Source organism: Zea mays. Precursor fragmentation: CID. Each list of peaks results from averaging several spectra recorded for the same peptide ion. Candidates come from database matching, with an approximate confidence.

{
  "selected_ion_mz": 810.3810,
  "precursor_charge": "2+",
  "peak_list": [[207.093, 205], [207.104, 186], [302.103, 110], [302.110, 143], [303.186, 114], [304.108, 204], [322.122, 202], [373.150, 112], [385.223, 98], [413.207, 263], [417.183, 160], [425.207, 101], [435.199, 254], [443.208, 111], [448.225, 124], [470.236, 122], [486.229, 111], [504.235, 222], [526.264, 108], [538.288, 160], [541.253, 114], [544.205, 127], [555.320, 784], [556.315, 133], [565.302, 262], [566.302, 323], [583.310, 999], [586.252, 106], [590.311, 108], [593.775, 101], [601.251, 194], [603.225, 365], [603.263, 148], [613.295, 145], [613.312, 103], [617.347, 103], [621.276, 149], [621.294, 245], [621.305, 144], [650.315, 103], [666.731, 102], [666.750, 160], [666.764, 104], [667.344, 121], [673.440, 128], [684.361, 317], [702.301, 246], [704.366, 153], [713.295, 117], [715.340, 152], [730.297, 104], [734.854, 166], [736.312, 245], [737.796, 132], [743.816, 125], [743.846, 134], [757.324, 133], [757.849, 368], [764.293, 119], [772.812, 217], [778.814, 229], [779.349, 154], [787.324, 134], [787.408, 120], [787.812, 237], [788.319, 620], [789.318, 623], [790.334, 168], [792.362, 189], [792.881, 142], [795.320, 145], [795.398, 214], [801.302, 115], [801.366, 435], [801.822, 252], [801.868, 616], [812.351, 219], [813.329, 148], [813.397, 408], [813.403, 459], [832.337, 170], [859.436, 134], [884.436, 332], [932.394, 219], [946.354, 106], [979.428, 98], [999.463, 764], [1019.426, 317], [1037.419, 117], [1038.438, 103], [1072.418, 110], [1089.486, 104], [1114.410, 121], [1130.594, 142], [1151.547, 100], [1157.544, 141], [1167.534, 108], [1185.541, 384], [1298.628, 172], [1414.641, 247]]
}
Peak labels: 207.093 y2, 322.122 y3, 435.199 y4, 621.294 y5, 736.312 y6, 1037.419 y9, 413.207 b5, 470.236 b6, 583.310 b7, 684.361 b8, 813.403 b9, 884.436 b10, 999.463 b11, 1185.541 b12, 1298.628 b13, 304.108 y3-H2O, 417.183 y4-H2O, 603.263 y5-H2O, 789.318 y7-H2O, 1019.426 y9-H2O, 565.302 b7-H2O, 566.302 b7-NH3, 667.344 b8-NH3, 795.398 b9-H2O, 1167.534 b12-H2O, 555.320 a7, 1157.544 a12, 801.366 parent-H2O^2, 801.868 parent-NH3^2, 302.110 int. DW, 373.150 int. ADW, 486.229 int. ADWL, 556.315 a7 iso1, 790.334 y7-H2O iso1, 1038.438 y9 iso1
Hits: {"LGGGQGITEADWLDTS": 0.99}
PTMs: none
Monoisotopic mass: 1618.7475 Da
Matched intensity: 50%
Residues whose order the peaks leave open: L1-Q5, T15-S16